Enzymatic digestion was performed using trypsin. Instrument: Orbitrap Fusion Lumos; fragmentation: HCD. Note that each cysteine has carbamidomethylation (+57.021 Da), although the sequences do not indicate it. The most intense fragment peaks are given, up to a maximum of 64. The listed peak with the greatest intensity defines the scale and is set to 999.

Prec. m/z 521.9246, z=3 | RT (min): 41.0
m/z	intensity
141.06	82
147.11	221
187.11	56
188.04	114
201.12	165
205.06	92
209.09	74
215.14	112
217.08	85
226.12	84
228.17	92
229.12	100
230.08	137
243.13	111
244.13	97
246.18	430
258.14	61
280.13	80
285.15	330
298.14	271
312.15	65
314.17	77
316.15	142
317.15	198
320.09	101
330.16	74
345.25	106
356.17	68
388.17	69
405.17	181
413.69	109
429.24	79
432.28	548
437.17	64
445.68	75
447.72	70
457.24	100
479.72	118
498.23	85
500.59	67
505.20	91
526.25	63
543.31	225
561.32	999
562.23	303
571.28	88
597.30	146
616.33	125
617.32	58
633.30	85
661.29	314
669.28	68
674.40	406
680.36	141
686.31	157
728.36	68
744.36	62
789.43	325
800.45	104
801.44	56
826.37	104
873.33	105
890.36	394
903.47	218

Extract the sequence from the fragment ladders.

The precursor ion (m/z 521.9246, charge 3+) has a neutral mass of 1562.752 Da.

In the y series, reading runs from the C-terminus and begins at water plus a proton (19.018):
y1 147.11: +128.09 = K
y2 246.18: +99.07 = V
y3 345.25: +99.07 = V
y4 432.28: +87.03 = S
y5 561.32: +129.04 = E
y6 674.40: +113.08 = L/I
y7 789.43: +115.03 = D
y8 903.47: +114.04 = N
What is left from the last y ion to MH+: 660.29 = an open gap

b series read N-terminus first; origin at a proton (1.007):
b2 205.06: +204.05 = tentatively G + M(+15.99), order unknown
b3 320.09: +115.03 = D
b5 505.20: +185.11 = tentatively G + K, order unknown
b6 562.23: +57.03 = G
b7 661.29: +99.06 = V
b9 890.36: +229.07 = tentatively D + N, order unknown

Together the steps give [gap 204.05]D[gap 185.11]GVNDLESVVK, with each open stretch written as its mass. Leu and Ile weigh the same, so both are written L.

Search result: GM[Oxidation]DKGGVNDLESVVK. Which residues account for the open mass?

204.05: GM[Oxidation], 204.057 by calculation
185.11: KG, 185.116 by calculation
Calculated mass 1562.761 Da; observed 1562.752 Da.

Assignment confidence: high, 99%
Fragment ions:
ion	m/z
b2-CH4SO	141.06
y1	147.11
int. SV	187.11
int. DL-CO	201.12
b2	205.06
int. LE-CO	215.14
int. ES	217.08
y2-H2O	228.17
int. DL	229.12
int. ND	230.08
int. LE	243.13
int. DK	244.13
y2	246.18
int. ESV-H2O	298.14
int. LES-H2O	312.15
int. ESV	316.15
b3	320.09
int. LES	330.16
y3	345.25
b8²⁺	388.17
y4	432.28
b9-NH3²⁺	437.17
b9²⁺	445.68
b6-CH4SO	498.23
parent-CH4SO³⁺	500.59
b5	505.20
y5-H2O	543.31
y5	561.32
b6	562.23
b7-CH4SO	597.30
a7	633.30
b7	661.29
y6	674.40
y13²⁺	680.36
y7	789.43
b9-CH4SO	826.37
b9-NH3	873.33
b9	890.36
y8	903.47